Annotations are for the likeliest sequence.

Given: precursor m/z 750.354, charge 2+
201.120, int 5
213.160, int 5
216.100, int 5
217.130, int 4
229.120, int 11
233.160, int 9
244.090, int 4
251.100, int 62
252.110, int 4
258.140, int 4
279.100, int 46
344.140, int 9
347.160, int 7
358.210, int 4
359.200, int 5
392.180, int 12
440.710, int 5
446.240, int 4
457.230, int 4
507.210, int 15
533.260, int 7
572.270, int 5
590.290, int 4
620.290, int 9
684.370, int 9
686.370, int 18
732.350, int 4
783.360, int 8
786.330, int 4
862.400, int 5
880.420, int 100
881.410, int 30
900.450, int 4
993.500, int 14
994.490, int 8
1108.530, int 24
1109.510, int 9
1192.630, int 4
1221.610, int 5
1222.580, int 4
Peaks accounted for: 359.20 y3 +PSR | 446.24 y4 +S | 533.26 y5 +S | 783.36 y7 +YS | 440.71 y8 2+ +P | 993.50 y9 +L | 1108.53 y10 +D | 1221.61 y11 +I | 279.10 b2 +DY | 392.18 b3 +I | 507.21 b4 +D | 620.29 b5 +L | 880.42 b7 +PY | 862.40 b7-H2O | 251.10 a2 | 229.12 int. ID
Rank 1: DYIDLPYSSSPSR 99%
Elemental formula: C66H98N16O24 | Measured neutral mass: 1498.693 Da | Cleavage: one end was not made by the enzyme

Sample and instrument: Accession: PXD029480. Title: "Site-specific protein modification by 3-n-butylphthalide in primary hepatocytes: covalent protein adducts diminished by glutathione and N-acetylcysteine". Sampled organism(s): Rattus norvegicus. Primary rat hepatocyte proteins digested and analysed by LC-MS/MS on a Q Exactive HF-X to identify 3-OH-NBP-modified Cys, Lys and Ser sites. Protein cleavage by trypsin. Instrument | Q Exactive HF-X.